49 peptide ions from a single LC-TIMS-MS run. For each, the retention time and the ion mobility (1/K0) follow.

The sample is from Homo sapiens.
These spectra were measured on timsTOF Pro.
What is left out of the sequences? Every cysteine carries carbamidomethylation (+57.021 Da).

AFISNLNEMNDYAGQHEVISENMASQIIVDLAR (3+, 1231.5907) RT 101.0 min; 1/K0 = 1.179
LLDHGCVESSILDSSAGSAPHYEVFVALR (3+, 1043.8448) RT 77.8 min; 1/K0 = 1.114
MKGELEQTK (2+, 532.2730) RT 6.7 min; 1/K0 = 0.856
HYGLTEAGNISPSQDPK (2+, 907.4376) RT 37.2 min; 1/K0 = 1.118
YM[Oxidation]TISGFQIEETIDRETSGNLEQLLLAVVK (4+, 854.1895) RT 109.7 min; 1/K0 = 1.033
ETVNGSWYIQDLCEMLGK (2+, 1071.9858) RT 101.8 min; 1/K0 = 1.223
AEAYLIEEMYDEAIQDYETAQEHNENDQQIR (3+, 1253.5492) RT 101.2 min; 1/K0 = 1.139
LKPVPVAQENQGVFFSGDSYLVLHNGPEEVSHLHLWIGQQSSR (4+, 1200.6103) RT 85.3 min; 1/K0 = 1.264
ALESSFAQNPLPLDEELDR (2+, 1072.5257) RT 77.5 min; 1/K0 = 1.237
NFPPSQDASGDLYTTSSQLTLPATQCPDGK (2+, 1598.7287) RT 71.5 min; 1/K0 = 1.364
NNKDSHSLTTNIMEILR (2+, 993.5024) RT 68.7 min; 1/K0 = 1.182
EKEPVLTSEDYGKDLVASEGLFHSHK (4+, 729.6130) RT 58.7 min; 1/K0 = 1.017
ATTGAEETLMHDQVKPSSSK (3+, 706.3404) RT 30.5 min; 1/K0 = 0.915
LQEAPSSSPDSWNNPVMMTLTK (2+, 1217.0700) RT 76.7 min; 1/K0 = 1.298
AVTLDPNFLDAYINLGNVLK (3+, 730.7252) RT 107.4 min; 1/K0 = 0.983
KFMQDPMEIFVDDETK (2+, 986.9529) RT 75.7 min; 1/K0 = 1.170
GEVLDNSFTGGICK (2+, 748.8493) RT 52.9 min; 1/K0 = 1.021
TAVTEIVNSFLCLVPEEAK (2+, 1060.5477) RT 107.4 min; 1/K0 = 1.257
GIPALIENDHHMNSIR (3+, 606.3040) RT 45.9 min; 1/K0 = 0.887
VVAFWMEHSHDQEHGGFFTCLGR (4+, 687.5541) RT 67.2 min; 1/K0 = 0.912
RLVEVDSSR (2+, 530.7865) RT 19.9 min; 1/K0 = 0.878
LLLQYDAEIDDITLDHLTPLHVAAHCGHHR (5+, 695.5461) RT 74.7 min; 1/K0 = 0.942
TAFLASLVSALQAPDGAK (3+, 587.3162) RT 97.3 min; 1/K0 = 0.921
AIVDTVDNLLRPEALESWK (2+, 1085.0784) RT 91.9 min; 1/K0 = 1.292
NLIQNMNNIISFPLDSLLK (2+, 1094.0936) RT 109.8 min; 1/K0 = 1.264
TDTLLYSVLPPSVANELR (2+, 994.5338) RT 95.2 min; 1/K0 = 1.187
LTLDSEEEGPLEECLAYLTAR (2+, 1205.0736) RT 92.5 min; 1/K0 = 1.301
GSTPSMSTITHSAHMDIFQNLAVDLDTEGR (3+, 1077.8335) RT 85.1 min; 1/K0 = 1.164
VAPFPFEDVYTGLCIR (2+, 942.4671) RT 95.2 min; 1/K0 = 1.167
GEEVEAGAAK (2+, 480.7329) RT 12.5 min; 1/K0 = 0.807
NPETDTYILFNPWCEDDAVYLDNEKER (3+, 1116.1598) RT 89.1 min; 1/K0 = 1.101
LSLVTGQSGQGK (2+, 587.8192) RT 31.4 min; 1/K0 = 0.907
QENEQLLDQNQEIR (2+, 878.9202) RT 41.5 min; 1/K0 = 1.079
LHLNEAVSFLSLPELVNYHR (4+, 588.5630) RT 87.9 min; 1/K0 = 0.872
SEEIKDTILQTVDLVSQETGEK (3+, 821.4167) RT 88.6 min; 1/K0 = 1.022
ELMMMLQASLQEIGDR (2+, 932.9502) RT 96.2 min; 1/K0 = 1.161
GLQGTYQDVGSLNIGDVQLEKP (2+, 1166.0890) RT 76.5 min; 1/K0 = 1.278
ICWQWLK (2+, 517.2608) RT 66.6 min; 1/K0 = 0.861
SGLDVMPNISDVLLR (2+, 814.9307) RT 94.2 min; 1/K0 = 1.084
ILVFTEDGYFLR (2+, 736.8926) RT 84.1 min; 1/K0 = 1.041
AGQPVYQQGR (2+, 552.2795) RT 17.6 min; 1/K0 = 0.860
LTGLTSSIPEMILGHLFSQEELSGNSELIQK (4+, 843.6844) RT 106.6 min; 1/K0 = 1.049
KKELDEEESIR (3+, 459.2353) RT 19.0 min; 1/K0 = 0.773
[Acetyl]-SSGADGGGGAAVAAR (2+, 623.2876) RT 26.5 min; 1/K0 = 1.012
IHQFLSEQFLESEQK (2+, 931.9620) RT 57.0 min; 1/K0 = 1.158
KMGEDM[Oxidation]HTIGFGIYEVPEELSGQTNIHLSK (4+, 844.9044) RT 73.7 min; 1/K0 = 1.047
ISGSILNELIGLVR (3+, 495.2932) RT 104.8 min; 1/K0 = 0.774
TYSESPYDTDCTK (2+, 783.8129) RT 29.0 min; 1/K0 = 1.008
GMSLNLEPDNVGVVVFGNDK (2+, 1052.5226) RT 86.2 min; 1/K0 = 1.252